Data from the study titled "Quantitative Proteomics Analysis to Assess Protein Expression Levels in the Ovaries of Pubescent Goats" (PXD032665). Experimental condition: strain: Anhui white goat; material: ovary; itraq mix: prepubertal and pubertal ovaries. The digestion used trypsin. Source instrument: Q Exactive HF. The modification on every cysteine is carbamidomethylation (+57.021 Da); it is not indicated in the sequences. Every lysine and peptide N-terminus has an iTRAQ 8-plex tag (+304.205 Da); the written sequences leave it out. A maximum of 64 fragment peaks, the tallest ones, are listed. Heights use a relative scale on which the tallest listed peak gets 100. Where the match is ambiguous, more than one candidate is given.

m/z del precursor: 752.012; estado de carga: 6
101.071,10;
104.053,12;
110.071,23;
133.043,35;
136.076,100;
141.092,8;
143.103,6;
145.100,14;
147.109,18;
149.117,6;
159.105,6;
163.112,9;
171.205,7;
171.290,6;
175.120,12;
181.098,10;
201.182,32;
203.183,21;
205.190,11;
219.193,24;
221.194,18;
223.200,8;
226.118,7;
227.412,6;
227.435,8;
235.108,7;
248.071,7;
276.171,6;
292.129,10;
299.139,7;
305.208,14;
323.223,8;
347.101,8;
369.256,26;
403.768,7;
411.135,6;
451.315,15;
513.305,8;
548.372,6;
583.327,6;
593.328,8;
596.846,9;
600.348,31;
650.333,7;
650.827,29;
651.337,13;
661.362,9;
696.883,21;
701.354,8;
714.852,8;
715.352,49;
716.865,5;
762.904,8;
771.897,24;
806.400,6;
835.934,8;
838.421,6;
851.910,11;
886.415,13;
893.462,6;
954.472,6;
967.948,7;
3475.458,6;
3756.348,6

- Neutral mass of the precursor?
  Mass (neutral) 4506.028 Da, computed as (m/z − 1.00728) × 6.

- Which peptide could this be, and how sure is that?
  KCQCDELCSYYQSCCADFMAECKPQVTR
Probability correct: 99%

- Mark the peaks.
  m/z 101.071: Q immonium
m/z 104.053: M immonium
m/z 133.043: C(cam) immonium
m/z 136.076: Y immonium
m/z 175.120: y1
m/z 226.118: PQ internal
m/z 248.071: CS internal
m/z 276.171: y2
m/z 292.129: YQ internal
m/z 347.101: CAD internal
m/z 369.256: b1 2+
m/z 411.135: CSY internal
m/z 513.305: b3 2+
m/z 583.327: y5-NH3
m/z 593.328: b4 2+
m/z 596.846: y7 2+
m/z 600.348: y5
m/z 650.827: b5 2+
m/z 661.362: y8 2+
m/z 696.883: y9 2+
m/z 715.352: b6 2+
m/z 762.904: b7-H2O 2+
m/z 771.897: b7 2+
m/z 835.934: y11 2+
m/z 851.910: b8 2+
m/z 886.415: b9-H2O 2+
m/z 893.462: y12 2+
m/z 967.948: b10-H2O 2+
m/z 3475.458: b22

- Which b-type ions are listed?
  b1, b3, b4, b5, b6, b7, b8 and b22.

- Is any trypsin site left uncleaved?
  It contains 1, located after K1.